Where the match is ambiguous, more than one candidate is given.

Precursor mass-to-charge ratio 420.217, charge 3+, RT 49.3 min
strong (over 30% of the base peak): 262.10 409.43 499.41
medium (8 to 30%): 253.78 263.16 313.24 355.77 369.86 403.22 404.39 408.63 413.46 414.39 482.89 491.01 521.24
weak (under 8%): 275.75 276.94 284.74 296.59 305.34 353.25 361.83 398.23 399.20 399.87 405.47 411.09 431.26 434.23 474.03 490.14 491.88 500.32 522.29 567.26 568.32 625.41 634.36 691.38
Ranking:
* [+42.0106]-M[+15.9949]AFIANHLQR: 0.90
PTMs: acetylation on the N-terminus and oxidation on M1
Chemical formula: C55H87N17O15S
Theoretical neutral mass: 1257.6288 Da
Share of listed intensity explained: 32%
Bond coverage: 2 of 9
Measured neutral mass: 1257.629 Da
Order not shown by the fragments: M1-A2, F3-I4, A5-R10
Fragment annotation: y6(2+) at 369.86, y3-H2O at 398.23, b7-H2O(2+) at 413.46, y8(2+) at 499.41, b4 at 521.24, b4+i at 522.29

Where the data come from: Sampled organism(s): Synechococcus elongatus PCC 7942 = FACHB-805. The peptides come from proteins digested with trypsin. The measurements used Orbitrap Fusion Lumos as the mass spectrometer and CID for fragmentation. Expect fragment mass errors of up to 0.5 m/z.